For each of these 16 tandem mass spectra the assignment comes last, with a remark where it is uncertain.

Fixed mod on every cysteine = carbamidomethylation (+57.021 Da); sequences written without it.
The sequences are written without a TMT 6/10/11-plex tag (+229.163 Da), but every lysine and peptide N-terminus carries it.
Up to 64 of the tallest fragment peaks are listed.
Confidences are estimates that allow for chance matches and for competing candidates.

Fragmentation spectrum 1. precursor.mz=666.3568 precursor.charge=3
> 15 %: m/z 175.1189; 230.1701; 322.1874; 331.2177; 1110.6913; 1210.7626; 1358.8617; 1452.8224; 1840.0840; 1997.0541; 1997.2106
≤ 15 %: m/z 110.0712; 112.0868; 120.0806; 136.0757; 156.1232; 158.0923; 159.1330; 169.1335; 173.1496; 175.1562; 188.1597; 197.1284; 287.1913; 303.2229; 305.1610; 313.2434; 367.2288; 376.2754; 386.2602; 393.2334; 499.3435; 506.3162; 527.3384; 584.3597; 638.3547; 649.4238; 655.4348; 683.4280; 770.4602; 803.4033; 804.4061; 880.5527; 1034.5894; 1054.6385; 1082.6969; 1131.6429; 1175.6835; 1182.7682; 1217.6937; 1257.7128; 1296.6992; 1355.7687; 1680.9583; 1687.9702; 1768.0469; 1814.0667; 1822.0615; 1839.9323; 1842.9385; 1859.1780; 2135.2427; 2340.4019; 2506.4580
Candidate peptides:
1) LCELKDCSSLTGR: possible
Measured neutral mass: 1996.049 Da
Peak assignments: y1 at 175.1189, b6 at 1217.6937, y1-NH3 at 158.0923, parent at 1997.0541, immonium R-NH3 at 112.0868, whole tag at 230.1701

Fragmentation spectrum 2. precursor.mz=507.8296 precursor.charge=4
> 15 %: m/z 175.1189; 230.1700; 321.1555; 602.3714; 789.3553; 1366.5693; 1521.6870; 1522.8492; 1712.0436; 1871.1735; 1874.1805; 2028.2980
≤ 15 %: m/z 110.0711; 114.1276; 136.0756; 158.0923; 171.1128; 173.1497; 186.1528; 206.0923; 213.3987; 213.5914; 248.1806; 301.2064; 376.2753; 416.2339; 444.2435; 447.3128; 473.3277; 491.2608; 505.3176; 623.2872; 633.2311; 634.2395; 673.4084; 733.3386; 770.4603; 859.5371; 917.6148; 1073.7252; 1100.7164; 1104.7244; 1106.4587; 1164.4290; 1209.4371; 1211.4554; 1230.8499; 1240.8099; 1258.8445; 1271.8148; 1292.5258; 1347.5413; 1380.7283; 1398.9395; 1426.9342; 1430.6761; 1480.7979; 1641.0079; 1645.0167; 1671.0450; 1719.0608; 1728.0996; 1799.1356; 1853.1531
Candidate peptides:
1) AAATKKPAPEK: probable
PTMs: only the fixed ones; Elemental formula: C81[13C]16H166N18[15N]4O23; Precursor error: -1.1 ppm; Measured neutral mass: 2027.289 Da
Peak assignments: y1 at 376.2753, y2 at 505.3176, y3 at 602.3714, y4 at 673.4084, y5 at 770.4603, y10 at 1728.0996, b1 at 301.2064, b6 at 1258.8445, b8 at 1426.9342, a6 at 1230.8499, a8 at 1398.9395, parent at 2028.2980, whole tag at 230.1700

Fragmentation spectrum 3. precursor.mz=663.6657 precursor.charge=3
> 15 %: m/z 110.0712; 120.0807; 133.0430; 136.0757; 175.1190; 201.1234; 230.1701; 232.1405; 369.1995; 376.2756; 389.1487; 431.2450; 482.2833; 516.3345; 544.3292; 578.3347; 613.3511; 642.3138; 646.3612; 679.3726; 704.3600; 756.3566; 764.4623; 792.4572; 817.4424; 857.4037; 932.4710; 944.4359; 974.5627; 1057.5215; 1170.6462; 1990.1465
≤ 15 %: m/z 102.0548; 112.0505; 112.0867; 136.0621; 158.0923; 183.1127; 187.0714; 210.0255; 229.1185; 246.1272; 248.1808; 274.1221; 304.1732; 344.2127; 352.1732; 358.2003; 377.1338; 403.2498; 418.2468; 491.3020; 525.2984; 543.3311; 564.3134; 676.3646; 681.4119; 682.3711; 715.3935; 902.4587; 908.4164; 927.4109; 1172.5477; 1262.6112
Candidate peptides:
1) NSICLDLSTNCLHGR: confident
PTMs: only the fixed ones; Elemental formula: C78[13C]4H138N25[15N]O27S2; Precursor error: -0.9 ppm; Measured neutral mass: 1987.975 Da
Peak assignments: y1 at 175.1190, y2 at 232.1405, y3 at 369.1995, y4 at 482.2833, y5 at 642.3138, y6 at 756.3566, y7 at 857.4037, y8 at 944.4359, y9 at 1057.5215, y10 at 1172.5477, b1 at 344.2127, b2 at 431.2450, b3 at 544.3292, b4 at 704.3600, b5 at 817.4424, b6 at 932.4710, y1-NH3 at 158.0923, y3-NH3 at 352.1732, y8-NH3 at 927.4109, a2 at 403.2498, a3 at 516.3345, a4 at 676.3646, internal SI-H2O at 183.1127, internal SI at 201.1234, internal LD at 229.1185, internal IC-CO at 246.1272, internal IC at 274.1221, internal CLD at 389.1487, immonium H at 110.0712, immonium R-NH3 at 112.0867, immonium C(cam) at 133.0430, whole tag at 230.1701

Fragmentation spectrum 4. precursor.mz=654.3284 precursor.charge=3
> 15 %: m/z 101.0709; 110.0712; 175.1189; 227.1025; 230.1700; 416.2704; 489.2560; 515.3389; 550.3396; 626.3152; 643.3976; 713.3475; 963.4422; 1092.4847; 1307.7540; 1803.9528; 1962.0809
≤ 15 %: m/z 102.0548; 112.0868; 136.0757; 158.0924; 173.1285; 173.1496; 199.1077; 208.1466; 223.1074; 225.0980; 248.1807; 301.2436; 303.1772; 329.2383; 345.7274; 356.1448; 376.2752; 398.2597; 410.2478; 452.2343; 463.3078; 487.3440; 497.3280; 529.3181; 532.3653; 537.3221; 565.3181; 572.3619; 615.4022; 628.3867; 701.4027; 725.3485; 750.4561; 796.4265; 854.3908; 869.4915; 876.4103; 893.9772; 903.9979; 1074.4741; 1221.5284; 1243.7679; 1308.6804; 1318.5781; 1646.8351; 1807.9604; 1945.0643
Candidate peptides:
1) VSVQPEESYSHWQR: confident
PTMs: only the fixed ones; Elemental formula: C84[13C]4H130N23[15N]O27; Precursor error: -0.4 ppm; Measured neutral mass: 1959.963 Da
Peak assignments: y1 at 175.1189, y2 at 303.1772, y3 at 489.2560, y4 at 626.3152, y5 at 713.3475, y6 at 876.4103, y7 at 963.4422, y8 at 1092.4847, y9 at 1221.5284, y10 at 1318.5781, b1 at 329.2383, b2 at 416.2704, b3 at 515.3389, b4 at 643.3976, b6 at 869.4915, y1-NH3 at 158.0924, y8-H2O at 1074.4741, b2-H2O at 398.2597, b3-H2O at 497.3280, a1 at 301.2436, a3 at 487.3440, a4 at 615.4022, internal PE-CO at 199.1077, internal SH at 225.0980, internal PE at 227.1025, internal PEE at 356.1448, immonium Q at 101.0709, immonium E at 102.0548, immonium H at 110.0712, immonium R-NH3 at 112.0868, immonium Y at 136.0757, whole tag at 230.1700

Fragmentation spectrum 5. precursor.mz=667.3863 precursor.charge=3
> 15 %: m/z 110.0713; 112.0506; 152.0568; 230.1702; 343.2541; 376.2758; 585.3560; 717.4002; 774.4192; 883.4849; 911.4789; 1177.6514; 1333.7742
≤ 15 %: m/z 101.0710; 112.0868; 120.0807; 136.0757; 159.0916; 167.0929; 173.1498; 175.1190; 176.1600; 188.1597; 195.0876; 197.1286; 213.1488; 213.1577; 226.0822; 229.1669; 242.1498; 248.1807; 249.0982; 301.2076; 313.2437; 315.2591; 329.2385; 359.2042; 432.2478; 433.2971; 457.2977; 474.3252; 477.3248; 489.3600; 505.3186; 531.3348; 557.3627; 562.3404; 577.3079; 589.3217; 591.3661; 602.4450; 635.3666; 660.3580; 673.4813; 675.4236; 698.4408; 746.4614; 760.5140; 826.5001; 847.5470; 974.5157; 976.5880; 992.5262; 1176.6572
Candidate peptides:
1) ITSADGHIESSALLK: confident
PTMs: only the fixed ones; Elemental formula: C82[13C]8H152N20[15N]2O28; Precursor error: +0.8 ppm; Measured neutral mass: 1999.137 Da
Peak assignments: y1 at 376.2758, y2 at 489.3600, y3 at 602.4450, y4 at 673.4813, y5 at 760.5140, y6 at 847.5470, y7 at 976.5880, b1 at 343.2541, b3 at 531.3348, b5 at 717.4002, b6 at 774.4192, b7 at 911.4789, b9²⁺ at 577.3079, a1 at 315.2591, a7 at 883.4849, immonium H at 110.0713, whole tag at 230.1702

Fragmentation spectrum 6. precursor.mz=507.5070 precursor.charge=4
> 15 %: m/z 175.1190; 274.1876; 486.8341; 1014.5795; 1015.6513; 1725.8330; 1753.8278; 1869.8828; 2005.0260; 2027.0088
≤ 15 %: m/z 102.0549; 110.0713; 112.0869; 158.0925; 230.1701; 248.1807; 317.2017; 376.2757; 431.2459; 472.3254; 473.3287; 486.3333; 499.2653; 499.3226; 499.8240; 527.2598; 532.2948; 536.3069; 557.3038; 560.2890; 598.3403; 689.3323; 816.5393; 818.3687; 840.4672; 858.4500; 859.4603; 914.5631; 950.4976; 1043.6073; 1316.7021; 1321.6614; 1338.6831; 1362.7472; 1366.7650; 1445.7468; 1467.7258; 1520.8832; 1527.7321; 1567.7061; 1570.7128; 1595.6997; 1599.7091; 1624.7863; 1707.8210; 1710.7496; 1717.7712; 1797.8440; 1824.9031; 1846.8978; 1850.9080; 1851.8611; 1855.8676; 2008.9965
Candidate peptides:
1) SNELSWMSFASFHVR: probable
PTMs: only the fixed ones; Elemental formula: C89[13C]4H136N23[15N]O25S; Precursor error: +2.7 ppm; Measured neutral mass: 2025.999 Da
Peak assignments: y1 at 175.1190, y2 at 274.1876, y12 at 1467.7258, b1 at 317.2017, b2 at 431.2459, b3 at 560.2890, b13 at 1753.8278, y1-NH3 at 158.0925, a3 at 532.2948, a13 at 1725.8330, parent at 2027.0088, immonium E at 102.0549, immonium H at 110.0713, immonium R-NH3 at 112.0869, whole tag at 230.1701

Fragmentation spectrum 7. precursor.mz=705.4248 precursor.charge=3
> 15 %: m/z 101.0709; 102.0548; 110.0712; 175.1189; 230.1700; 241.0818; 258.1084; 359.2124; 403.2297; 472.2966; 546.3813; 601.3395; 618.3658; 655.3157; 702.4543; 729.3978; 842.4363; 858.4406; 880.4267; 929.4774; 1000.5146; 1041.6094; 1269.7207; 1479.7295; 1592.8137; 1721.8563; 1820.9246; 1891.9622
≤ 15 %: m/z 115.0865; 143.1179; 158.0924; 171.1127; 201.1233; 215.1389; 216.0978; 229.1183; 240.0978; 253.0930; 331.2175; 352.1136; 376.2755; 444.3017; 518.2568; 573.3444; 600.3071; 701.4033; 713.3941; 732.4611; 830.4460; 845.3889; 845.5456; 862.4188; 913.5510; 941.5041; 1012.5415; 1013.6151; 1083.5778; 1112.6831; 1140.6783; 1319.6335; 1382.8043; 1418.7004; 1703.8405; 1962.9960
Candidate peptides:
1) KDPNQVELWGLK: probable
PTMs: only the fixed ones; Elemental formula: C89[13C]12H163N20[15N]3O25; Precursor error: +1.0 ppm; Measured neutral mass: 2113.253 Da
Peak assignments: y1 at 376.2755, y3 at 546.3813, y4 at 732.4611, y5 at 845.5456, b2 at 702.4543, b4 at 913.5510, b5 at 1041.6094, b6 at 1140.6783, b7 at 1269.7207, b8 at 1382.8043, a5 at 1013.6151, a6 at 1112.6831, immonium Q at 101.0709, immonium E at 102.0548, whole tag at 230.1700

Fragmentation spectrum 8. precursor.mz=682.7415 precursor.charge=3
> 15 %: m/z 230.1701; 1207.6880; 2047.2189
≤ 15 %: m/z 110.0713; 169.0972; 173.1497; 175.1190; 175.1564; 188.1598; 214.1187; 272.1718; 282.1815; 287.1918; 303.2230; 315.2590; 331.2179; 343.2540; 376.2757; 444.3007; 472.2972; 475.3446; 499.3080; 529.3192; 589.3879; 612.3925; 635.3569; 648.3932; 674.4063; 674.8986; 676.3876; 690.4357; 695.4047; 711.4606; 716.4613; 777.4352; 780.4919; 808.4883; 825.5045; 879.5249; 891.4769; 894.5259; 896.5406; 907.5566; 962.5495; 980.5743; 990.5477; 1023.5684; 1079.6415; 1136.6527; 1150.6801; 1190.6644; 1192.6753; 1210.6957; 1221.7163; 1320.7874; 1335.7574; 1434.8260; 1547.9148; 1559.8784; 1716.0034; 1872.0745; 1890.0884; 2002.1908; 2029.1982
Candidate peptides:
1) TPALVNAAVTYSKPR: confident
PTMs: only the fixed ones; Elemental formula: C87[13C]8H158N22[15N]2O25; Precursor error: -0.6 ppm; Measured neutral mass: 2045.203 Da
Peak assignments: y1 at 175.1190, y2 at 272.1718, y4 at 716.4613, y5 at 879.5249, y6 at 980.5743, y7 at 1079.6415, y8 at 1150.6801, y9 at 1221.7163, y10 at 1335.7574, y11 at 1434.8260, y12 at 1547.9148, y14 at 1716.0034, b1 at 331.2179, b3 at 499.3080, b4 at 612.3925, b5 at 711.4606, b6 at 825.5045, b7 at 896.5406, a1 at 303.2230, internal PAL at 282.1815, whole tag at 230.1701

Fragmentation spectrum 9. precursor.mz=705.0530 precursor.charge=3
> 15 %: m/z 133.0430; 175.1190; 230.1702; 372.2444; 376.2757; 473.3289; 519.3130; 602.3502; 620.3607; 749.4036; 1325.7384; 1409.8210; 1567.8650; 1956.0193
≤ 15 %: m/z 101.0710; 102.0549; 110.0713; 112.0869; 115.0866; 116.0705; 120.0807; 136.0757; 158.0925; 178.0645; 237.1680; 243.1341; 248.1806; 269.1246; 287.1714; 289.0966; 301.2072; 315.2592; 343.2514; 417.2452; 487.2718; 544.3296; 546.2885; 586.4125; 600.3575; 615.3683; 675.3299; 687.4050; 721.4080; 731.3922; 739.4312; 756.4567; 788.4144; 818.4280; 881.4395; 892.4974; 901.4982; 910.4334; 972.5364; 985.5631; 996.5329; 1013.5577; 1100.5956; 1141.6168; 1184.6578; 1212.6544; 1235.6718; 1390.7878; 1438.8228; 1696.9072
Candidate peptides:
1) EQLRQEQALLEEIER: confident
PTMs: only the fixed ones; Elemental formula: C87[13C]4H154N25[15N]O31; Precursor error: -0.3 ppm; Measured neutral mass: 2112.137 Da
Peak assignments: y1 at 175.1190, y3 at 417.2452, y4 at 546.2885, y5 at 675.3299, y6 at 788.4144, y7 at 901.4982, y8 at 972.5364, y9 at 1100.5956, b2 at 487.2718, b3 at 600.3575, b4 at 756.4567, b6 at 1013.5577, b7 at 1141.6168, b8 at 1212.6544, b9 at 1325.7384, b10 at 1438.8228, b11 at 1567.8650, b12 at 1696.9072, y1-NH3 at 158.0925, b4-NH3 at 739.4312, b6-NH3 at 996.5329, a6 at 985.5631, a8 at 1184.6578, immonium Q at 101.0710, immonium E at 102.0549, immonium R-NH3 at 112.0869, whole tag at 230.1702

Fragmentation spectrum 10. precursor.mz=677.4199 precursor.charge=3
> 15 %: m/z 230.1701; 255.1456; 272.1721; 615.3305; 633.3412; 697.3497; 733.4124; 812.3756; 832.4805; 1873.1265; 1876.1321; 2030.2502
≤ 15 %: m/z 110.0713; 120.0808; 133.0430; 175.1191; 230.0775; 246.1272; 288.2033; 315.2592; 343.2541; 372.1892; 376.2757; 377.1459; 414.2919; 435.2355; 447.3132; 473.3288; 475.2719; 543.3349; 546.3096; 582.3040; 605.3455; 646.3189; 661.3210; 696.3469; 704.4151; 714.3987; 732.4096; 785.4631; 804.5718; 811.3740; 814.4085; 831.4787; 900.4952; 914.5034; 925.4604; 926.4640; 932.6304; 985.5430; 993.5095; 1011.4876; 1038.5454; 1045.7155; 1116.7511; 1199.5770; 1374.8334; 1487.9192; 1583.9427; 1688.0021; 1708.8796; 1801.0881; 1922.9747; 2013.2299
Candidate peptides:
1) LAELEEALQKAK: probable
PTMs: only the fixed ones; Elemental formula: C83[13C]12H163N18[15N]3O26; Precursor error: -0.6 ppm; Measured neutral mass: 2029.238 Da
Peak assignments: y1 at 376.2757, y2 at 447.3132, y3 at 804.5718, y4 at 932.6304, y5 at 1045.7155, y6 at 1116.7511, y8 at 1374.8334, y9 at 1487.9192, y11 at 1688.0021, b1 at 343.2541, b2 at 414.2919, b3 at 543.3349, b5 at 785.4631, b6 at 914.5034, b7 at 985.5430, b10 at 1583.9427, a1 at 315.2592, parent at 2030.2502, whole tag at 230.1701

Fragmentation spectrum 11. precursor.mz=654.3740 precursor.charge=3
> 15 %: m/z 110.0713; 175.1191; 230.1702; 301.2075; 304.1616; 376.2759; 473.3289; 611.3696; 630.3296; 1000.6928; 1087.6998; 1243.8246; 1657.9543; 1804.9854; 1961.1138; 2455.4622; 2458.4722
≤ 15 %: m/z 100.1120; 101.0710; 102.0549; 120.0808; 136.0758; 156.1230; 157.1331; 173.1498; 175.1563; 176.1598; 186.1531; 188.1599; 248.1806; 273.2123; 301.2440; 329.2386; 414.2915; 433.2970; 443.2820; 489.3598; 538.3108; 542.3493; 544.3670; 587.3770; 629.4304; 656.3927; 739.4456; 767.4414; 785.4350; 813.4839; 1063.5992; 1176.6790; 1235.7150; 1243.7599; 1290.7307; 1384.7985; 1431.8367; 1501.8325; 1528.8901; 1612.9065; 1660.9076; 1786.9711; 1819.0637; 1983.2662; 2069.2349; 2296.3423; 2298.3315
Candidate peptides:
1) AIQNEISSLKDER: confident
PTMs: only the fixed ones; Elemental formula: C78[13C]8H147N21[15N]2O28; Precursor error: +0.3 ppm; Measured neutral mass: 1960.100 Da
Peak assignments: y1 at 175.1191, y2 at 304.1616, y7 at 1063.5992, y8 at 1176.6790, y12 at 1660.9076, b1 at 301.2075, b2 at 414.2915, b3 at 542.3493, b4 at 656.3927, b5 at 785.4350, b11 at 1657.9543, a1 at 273.2123, parent at 1961.1138, immonium Q at 101.0710, immonium E at 102.0549, whole tag at 230.1702

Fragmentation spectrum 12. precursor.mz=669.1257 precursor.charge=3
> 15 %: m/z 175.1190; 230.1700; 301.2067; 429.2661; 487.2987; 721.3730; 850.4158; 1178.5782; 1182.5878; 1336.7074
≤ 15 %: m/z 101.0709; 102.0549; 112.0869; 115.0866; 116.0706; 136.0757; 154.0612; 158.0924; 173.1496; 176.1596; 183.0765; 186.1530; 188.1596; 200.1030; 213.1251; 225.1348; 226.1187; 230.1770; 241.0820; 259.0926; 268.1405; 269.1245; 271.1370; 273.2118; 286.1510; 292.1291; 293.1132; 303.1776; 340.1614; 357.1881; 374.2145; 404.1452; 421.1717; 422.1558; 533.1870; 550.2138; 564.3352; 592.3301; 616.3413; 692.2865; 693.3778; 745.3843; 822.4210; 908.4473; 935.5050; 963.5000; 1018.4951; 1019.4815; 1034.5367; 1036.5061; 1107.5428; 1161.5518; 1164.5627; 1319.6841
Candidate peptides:
1) AQLLKKFIK: likely
Measured neutral mass: 2004.355 Da
Peak assignments: b1 at 301.2067, b2 at 429.2661, a1 at 273.2118, immonium Q at 101.0709, whole tag at 230.1700

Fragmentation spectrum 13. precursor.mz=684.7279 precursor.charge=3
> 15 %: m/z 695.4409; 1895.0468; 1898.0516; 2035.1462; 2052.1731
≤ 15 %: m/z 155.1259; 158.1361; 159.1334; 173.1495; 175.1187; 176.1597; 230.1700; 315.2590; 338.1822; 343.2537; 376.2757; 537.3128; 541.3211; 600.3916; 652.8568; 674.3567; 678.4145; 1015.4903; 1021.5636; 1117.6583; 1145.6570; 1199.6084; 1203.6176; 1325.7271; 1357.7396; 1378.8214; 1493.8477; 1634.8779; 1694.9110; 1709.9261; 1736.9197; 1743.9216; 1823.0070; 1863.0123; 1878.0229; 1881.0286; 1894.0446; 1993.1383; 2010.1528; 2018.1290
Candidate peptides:
1) ISEDKNPDYRK: confident
PTMs: only the fixed ones; Elemental formula: C82[13C]12H153N20[15N]3O27; Precursor error: -0.1 ppm; Measured neutral mass: 2051.162 Da
Peak assignments: y1 at 376.2757, y3 at 695.4409, y6 at 1021.5636, y7 at 1378.8214, y8 at 1493.8477, y10 at 1709.9261, b1 at 343.2537, b4 at 674.3567, b6 at 1145.6570, b8 at 1357.7396, y3-NH3 at 678.4145, b3-H2O at 541.3211, a1 at 315.2590, a6 at 1117.6583, parent at 2052.1731, whole tag at 230.1700

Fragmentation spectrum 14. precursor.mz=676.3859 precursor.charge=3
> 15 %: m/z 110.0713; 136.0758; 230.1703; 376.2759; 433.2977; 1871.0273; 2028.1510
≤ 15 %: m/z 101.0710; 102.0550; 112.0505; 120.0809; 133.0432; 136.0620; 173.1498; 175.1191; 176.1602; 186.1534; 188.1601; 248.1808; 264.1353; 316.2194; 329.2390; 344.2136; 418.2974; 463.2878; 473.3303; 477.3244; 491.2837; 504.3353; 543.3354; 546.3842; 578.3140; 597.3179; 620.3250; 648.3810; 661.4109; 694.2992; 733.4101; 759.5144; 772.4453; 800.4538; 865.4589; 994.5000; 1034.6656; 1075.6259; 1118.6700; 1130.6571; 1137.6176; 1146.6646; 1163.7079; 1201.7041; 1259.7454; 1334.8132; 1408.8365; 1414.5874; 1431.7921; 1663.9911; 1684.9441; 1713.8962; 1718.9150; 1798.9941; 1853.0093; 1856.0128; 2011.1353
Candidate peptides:
1) NFELMEAEKTK: confident
PTMs: only the fixed ones; Elemental formula: C82[13C]12H154N17[15N]3O26S; Precursor error: -0.9 ppm; Measured neutral mass: 2026.136 Da
Peak assignments: y1 at 376.2759, y2 at 477.3244, y5 at 1034.6656, y6 at 1163.7079, b1 at 344.2136, b2 at 491.2837, b3 at 620.3250, b4 at 733.4101, a1 at 316.2194, a2 at 463.2878, immonium E at 102.0550, immonium F at 120.0809, whole tag at 230.1703

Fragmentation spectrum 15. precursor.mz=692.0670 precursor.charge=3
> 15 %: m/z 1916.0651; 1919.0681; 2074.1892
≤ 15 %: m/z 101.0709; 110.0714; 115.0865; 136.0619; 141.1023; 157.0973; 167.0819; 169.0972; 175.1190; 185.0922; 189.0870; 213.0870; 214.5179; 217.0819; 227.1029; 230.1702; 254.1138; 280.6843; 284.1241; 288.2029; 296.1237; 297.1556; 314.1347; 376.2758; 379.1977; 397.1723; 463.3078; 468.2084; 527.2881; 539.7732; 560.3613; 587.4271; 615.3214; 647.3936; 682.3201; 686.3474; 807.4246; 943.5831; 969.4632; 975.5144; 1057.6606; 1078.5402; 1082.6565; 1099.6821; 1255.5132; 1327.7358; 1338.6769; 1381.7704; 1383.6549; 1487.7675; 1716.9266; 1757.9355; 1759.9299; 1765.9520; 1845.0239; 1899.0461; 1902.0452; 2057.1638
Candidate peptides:
1) KCPVRPPSCASK: probable
PTMs: only the fixed ones; Elemental formula: C81[13C]12H159N22[15N]3O23S2; Precursor error: -0.2 ppm; Measured neutral mass: 2073.179 Da
Peak assignments: y1 at 376.2758, y2 at 463.3078, y7 at 975.5144, y10 at 1327.7358, y11 at 1487.7675, b1 at 587.4271, b4 at 943.5831, b5 at 1099.6821, b7²⁺ at 647.3936, b5-NH3 at 1082.6565, parent at 2074.1892, whole tag at 230.1702

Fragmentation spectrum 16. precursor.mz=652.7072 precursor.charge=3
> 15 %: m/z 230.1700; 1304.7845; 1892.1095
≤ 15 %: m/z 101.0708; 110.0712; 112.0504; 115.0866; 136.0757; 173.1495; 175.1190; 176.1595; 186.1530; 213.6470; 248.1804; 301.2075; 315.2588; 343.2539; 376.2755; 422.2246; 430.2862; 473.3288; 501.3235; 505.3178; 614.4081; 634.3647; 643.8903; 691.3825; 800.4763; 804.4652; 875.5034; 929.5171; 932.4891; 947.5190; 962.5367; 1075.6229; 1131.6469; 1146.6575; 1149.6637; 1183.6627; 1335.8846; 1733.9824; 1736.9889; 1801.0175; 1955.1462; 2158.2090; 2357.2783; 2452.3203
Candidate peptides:
1) FLQEEAEKM[+15.9949]K: possible
Measured neutral mass: 1955.100 Da
Peak assignments: y1 at 376.2755, y4²⁺ at 505.3178, b6 at 947.5190, immonium Q at 101.0708, whole tag at 230.1700

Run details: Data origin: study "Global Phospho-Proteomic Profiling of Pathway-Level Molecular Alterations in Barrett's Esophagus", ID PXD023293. Taxonomy: Homo sapiens. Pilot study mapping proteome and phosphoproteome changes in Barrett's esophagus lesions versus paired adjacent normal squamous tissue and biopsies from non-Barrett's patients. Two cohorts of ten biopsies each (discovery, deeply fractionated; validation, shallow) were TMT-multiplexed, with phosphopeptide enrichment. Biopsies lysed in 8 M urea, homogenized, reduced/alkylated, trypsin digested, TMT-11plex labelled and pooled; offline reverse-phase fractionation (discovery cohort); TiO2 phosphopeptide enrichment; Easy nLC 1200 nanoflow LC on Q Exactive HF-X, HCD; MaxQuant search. Digestion protease: trypsin. Data acquired on Q Exactive HF-X. Charge deconvolution was applied to those fragments whose charge was readable.